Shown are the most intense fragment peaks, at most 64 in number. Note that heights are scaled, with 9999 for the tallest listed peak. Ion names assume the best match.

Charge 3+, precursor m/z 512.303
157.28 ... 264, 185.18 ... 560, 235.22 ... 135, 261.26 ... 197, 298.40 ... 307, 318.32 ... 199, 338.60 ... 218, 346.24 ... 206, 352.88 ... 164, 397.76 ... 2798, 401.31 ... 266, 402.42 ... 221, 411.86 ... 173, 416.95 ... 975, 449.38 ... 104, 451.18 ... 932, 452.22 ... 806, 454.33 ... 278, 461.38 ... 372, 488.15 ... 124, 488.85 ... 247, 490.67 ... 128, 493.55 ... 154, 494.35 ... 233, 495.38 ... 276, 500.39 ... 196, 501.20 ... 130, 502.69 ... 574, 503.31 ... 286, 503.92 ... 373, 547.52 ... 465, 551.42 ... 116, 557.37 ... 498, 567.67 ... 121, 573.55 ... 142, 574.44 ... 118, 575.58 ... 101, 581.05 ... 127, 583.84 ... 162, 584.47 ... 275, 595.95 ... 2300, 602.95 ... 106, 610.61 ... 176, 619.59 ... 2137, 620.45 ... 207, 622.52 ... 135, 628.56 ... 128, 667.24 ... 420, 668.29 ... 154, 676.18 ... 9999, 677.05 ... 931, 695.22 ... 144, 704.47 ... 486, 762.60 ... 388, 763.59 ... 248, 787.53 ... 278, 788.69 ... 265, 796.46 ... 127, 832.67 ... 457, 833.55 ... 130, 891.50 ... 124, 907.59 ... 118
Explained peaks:
mz,ion
676.18,y13^2+
619.59,y12^2+
451.18,y13^3+
185.18,b2
298.40,b3
454.33,b9^2+
First choice: ALIATHGNELLALAK - 0.99
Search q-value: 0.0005; Order taken from the database: A1-L2, A4-E9, L10-K15

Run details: The study covers Bathymodiolus thermophilus and Bathymodiolus azoricus. Sample conditions: material: gill tissue. Digestion was done with trypsin. Expect fragment mass errors of up to 0.5 m/z.